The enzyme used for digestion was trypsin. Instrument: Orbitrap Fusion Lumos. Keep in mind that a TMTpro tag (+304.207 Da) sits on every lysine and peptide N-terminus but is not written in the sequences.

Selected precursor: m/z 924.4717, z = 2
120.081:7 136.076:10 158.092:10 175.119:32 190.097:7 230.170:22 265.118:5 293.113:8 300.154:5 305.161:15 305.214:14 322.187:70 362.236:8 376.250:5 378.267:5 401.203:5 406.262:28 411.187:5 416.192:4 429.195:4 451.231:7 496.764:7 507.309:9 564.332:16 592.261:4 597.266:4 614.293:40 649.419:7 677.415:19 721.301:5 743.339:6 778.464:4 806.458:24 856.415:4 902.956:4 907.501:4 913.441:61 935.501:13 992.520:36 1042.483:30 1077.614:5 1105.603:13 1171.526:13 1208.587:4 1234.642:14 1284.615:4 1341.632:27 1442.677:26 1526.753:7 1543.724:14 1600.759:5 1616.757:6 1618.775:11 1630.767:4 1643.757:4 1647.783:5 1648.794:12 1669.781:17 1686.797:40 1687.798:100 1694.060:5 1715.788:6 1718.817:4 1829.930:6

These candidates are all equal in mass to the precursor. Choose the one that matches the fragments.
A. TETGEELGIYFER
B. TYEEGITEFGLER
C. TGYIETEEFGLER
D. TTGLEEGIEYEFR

D
The b and y ions that match come to 6 for A, 3 for B, 3 for C and 22 for D.

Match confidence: 99%
Explained peaks:
175.119	y1
322.187	y2
451.231	y3
614.293	y4
743.339	y5
856.415	y6
913.441	y7
1042.483	y8
1171.526	y9
1284.615	y10
1341.632	y11
1442.677	y12
406.262	b1
507.309	b2
564.332	b3
677.415	b4
806.458	b5
935.501	b6
992.520	b7
1105.603	b8
1234.642	b9
1526.753	b11
158.092	y1-NH3
305.161	y2-NH3
597.266	y4-NH3
378.267	a1
649.419	a4
778.464	a5
907.501	a6
1077.614	a8
265.118	internal EY-CO
293.113	internal EY
300.154	internal GLE
401.203	internal TGLE
429.195	internal GLEE
120.081	imm F
136.076	imm Y
305.214	intact tag